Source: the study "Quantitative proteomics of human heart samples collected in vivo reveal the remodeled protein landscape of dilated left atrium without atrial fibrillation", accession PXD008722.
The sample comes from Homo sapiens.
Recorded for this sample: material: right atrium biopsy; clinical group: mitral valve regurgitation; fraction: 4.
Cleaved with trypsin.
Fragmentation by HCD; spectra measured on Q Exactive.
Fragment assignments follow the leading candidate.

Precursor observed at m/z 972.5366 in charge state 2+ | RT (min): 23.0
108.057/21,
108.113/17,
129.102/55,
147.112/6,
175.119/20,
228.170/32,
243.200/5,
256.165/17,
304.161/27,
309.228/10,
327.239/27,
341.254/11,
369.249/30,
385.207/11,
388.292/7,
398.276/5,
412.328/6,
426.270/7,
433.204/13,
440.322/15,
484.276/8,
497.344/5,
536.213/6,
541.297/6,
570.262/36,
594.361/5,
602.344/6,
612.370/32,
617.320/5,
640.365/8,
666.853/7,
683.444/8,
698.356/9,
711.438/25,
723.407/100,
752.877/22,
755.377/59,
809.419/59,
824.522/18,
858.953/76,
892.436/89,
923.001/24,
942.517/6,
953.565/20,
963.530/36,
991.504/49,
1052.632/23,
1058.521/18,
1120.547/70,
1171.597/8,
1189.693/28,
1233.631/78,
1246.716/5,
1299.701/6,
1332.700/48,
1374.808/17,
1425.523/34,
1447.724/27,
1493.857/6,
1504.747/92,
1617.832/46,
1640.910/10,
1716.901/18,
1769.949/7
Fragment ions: y13 (1504.747), y7 (892.436), y10 (1233.631), y15^2 (858.953), y9 (1120.547), y14^2 (809.419), y6 (755.377), y8 (991.504), y11 (1332.700), y14 (1617.832), y4 (570.262), precursor-18^2 (963.530), b2 (228.170), b6 (612.370), b11 (1189.693), y2 (304.161), y12 (1447.724), b3 (327.239), b7 (711.438), y16^2 (923.001), b10 (1052.632), y13^2 (752.877), y1 (175.119), b9 (953.565), y15 (1716.901), b8 (824.522), b13 (1374.808), b4 (440.322), y3 (433.204), VLGD internal (385.207), KVL internal (341.254), b3-18 (309.228), b15 (1640.910), y5 (698.356), a7 (683.444), y11^2 (666.853), b16 (1769.949), a4 (412.328), b14-18 (1493.857), b5 (497.344), y10^2 (617.320), b12 (1246.716), KVLG internal (398.276), b6-18 (594.361)
ID: VKVLGDVIEVHGKHEER (0.99)
Modifications: none | Elemental formula: C85H142N26O26 | Theoretical neutral mass: 1943.0589 Da | Error: -0.1 ppm | Intensity explained: 77% | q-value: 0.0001 | Protein: Alpha-crystallin B chain (CRYAB, P02511) | Residues: 91-107 | Species: Homo sapiens | Measured neutral mass: 1943.059 Da | Order not shown by the fragments: none